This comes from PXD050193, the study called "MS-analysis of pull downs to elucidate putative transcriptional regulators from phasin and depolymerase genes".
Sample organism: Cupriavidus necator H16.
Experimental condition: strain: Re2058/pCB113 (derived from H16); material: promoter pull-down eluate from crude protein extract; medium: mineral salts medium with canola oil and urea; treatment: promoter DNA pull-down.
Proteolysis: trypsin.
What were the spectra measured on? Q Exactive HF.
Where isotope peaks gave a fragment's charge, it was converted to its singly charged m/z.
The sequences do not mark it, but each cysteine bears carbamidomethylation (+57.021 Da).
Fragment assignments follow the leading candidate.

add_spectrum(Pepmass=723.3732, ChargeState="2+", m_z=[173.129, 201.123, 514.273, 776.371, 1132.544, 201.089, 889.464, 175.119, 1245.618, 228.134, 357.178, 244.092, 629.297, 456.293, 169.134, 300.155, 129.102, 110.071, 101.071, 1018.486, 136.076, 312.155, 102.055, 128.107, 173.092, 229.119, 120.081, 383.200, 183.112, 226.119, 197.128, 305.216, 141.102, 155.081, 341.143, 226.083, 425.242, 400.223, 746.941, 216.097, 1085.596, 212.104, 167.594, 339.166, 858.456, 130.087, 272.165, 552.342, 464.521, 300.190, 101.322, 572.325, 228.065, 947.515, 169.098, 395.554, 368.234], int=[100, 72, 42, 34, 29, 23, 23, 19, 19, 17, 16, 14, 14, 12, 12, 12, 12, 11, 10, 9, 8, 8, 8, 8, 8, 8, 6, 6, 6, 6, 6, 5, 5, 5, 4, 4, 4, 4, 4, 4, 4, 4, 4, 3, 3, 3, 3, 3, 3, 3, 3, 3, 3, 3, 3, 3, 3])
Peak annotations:
175.119 → y1 +R
400.223 → y3 +PQ
514.273 → y5 +GG
629.297 → y6 +D
776.371 → y7 +F
889.464 → y8 +L
1018.486 → y9 +E
1132.544 → y10 +N
1245.618 → y11 +I
201.123 → b2 +TV
383.200 → y3-NH3
183.112 → b2-H2O
173.129 → a2
155.081 → int. GP
212.104 → int. GGP
216.097 → int. NE-CO
226.083 → int. NE-H2O
226.119 → int. PQ
228.134 → int. IN
244.092 → int. NE
339.166 → int. INE-H2O
357.178 → int. INE
101.071 → Q immonium
102.055 → E immonium
120.081 → F immonium
Sequence: TVINELFDGGPQR
Confidence in the match: 0.99
Mods: none
Calculated monoisotopic mass: 1444.7310 Da
Precursor mass error: +0.6 ppm
Explained intensity: 71%
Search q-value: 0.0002
Protein match: ParB/RepB/Spo0J family partition protein (parB, Q7WWW7)
Location: 316-328
Protein's organism: Cupriavidus necator
Precursor neutral mass: 1444.732 Da
Order not fixed by the main ion series: T1-V2, P11-Q12